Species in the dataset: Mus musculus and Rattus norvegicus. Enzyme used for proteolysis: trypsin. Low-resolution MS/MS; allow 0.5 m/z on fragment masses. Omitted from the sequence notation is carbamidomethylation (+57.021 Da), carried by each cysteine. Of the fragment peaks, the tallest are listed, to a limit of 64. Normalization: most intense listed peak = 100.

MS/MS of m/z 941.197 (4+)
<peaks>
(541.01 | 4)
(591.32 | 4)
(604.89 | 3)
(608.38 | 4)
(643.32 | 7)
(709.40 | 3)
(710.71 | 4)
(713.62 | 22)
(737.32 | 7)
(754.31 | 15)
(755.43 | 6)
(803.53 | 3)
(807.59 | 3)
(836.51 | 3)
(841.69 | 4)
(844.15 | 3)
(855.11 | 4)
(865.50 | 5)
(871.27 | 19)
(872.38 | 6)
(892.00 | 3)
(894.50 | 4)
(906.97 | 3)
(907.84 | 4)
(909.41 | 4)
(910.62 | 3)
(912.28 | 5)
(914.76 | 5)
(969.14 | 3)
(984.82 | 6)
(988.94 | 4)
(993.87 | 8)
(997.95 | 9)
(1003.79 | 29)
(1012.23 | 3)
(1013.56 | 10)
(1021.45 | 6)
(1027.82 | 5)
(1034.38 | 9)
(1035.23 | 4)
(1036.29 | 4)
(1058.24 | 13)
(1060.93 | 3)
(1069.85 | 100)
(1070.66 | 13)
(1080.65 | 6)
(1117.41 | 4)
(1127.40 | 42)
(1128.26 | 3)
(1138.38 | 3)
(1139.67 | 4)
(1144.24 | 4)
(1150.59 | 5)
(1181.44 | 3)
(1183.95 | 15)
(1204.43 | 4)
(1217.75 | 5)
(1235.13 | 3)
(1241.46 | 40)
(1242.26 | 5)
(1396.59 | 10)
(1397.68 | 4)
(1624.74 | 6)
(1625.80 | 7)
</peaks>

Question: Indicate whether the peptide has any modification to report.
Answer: No.

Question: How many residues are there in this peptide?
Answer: Its length is 32 residues.

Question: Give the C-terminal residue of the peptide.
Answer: K = lysine.

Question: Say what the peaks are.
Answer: 604.89 (y10^2+) | 608.38 (y5) | 713.62 (y18^3+) | 754.31 (b6) | 1003.79 (y26^3+) | 1058.24 (y27^3+) | 1069.85 (y18^2+) | 1080.65 (y9) | 1127.40 (y19^2+) | 1150.59 (b10-H2O) | 1183.95 (y20^2+) | 1241.46 (y21^2+) | 1396.59 (b12) | 1397.68 (b12 M+1) | 1624.74 (b14) | 1625.80 (b14 M+1)

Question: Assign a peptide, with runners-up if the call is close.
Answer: LAYNEYPDDSLDLDPSMLDSIWKPDLFFANEK, probability 99%

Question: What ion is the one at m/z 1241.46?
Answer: The peak at m/z 1241.46 comes from y21^2+, that is, the last 21 residues (DLDPSMLDSIWKPDLFFANEK), charge 2+.

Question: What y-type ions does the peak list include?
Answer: y5, y9, y10, y18, y19, y20, y21, y26 and y27.

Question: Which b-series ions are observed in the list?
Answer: b6, b12 and b14.

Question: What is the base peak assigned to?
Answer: m/z 1069.85 is labelled y18^2+, which refers to the last 18 residues (PSMLDSIWKPDLFFANEK), charge 2+.